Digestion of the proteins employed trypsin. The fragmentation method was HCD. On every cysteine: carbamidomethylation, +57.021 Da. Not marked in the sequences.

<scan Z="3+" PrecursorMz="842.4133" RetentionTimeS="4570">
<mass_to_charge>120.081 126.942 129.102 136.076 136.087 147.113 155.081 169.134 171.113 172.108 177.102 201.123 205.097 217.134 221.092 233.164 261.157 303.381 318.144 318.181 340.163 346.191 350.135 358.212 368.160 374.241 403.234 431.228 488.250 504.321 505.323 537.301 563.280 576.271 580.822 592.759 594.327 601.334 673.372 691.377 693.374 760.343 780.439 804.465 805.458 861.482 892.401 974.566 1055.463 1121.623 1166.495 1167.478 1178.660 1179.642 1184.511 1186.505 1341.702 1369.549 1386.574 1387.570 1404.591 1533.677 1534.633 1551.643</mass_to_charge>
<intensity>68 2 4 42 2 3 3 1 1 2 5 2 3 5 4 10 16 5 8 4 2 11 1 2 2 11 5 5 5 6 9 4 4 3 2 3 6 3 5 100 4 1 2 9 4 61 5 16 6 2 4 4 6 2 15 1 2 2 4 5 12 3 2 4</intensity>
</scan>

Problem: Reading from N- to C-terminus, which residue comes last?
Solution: It is lysine (K).

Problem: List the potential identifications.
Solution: {"LFGEETTNYEYGFLGLPGYLGGK": "99%"}

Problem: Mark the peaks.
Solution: imm(F) 120.08 | y1-H2O 129.10 | imm(Y) 136.08 | y1 147.11 | PG internal 155.08 | LG internal 171.11 | FG-CO internal 177.10 | FG internal 205.10 | YG internal 221.09 | a2 233.16 | b2 261.16 | PGY internal 318.14 | b3 318.18 | y7++ 346.19 | EYG internal 350.14 | YGF internal 368.16 | y4 374.24 | LPGY internal 431.23 | PGYLG internal 488.25 | y5 537.30 | b5 576.27 | y6 594.33 | y7 691.38 | b7-H2O 760.34 | y8 804.47 | y9 861.48 | b8 892.40 | y10 974.57 | b9 1055.46 | y11 1121.62 | b10-H2O 1166.50 | b10-NH3 1167.48 | y12 1178.66 | b10 1184.51 | y13 1341.70 | b12-H2O 1386.57 | b12-NH3 1387.57 | b12 1404.59 | b13-H2O 1533.68 | b13-NH3 1534.63 | b13 1551.64

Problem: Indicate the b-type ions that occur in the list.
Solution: b2, b3, b5, b8, b9, b10, b12 and b13.

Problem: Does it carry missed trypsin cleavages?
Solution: No missed sites.